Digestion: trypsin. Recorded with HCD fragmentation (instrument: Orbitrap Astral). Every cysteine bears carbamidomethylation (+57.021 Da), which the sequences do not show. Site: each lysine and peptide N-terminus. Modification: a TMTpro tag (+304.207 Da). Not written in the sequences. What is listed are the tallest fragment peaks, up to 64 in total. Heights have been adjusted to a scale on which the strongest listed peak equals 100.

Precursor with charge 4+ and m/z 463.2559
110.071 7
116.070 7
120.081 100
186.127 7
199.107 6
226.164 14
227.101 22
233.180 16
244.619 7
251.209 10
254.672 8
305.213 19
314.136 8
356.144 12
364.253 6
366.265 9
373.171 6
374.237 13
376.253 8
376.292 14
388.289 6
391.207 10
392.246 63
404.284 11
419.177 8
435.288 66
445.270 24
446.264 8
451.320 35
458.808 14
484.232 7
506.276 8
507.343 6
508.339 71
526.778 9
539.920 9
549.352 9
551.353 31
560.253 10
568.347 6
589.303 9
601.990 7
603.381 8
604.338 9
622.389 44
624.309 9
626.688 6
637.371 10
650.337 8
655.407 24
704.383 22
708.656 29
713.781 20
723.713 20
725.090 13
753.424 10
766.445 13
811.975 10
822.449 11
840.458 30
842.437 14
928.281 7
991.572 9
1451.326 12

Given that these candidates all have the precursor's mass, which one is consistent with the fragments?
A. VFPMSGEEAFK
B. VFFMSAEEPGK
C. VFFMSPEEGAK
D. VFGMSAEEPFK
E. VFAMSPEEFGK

The answer is E, VFAMSPEEFGK.

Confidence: 0.99
Marked peaks:
- 120.081: Imm-F
- 226.164: y1^2
- 254.672: y2^2
- 305.213: tag ion
- 314.136: internal SPE
- 356.144: internal PEE
- 376.292: a1
- 404.284: b1
- 451.320: y1
- 508.339: y2
- 551.353: b2
- 622.389: b3
- 650.337: y9^2
- 655.407: y3
- 753.424: b4
- 766.445: y4-18
- 822.449: b5-18
- 840.458: b5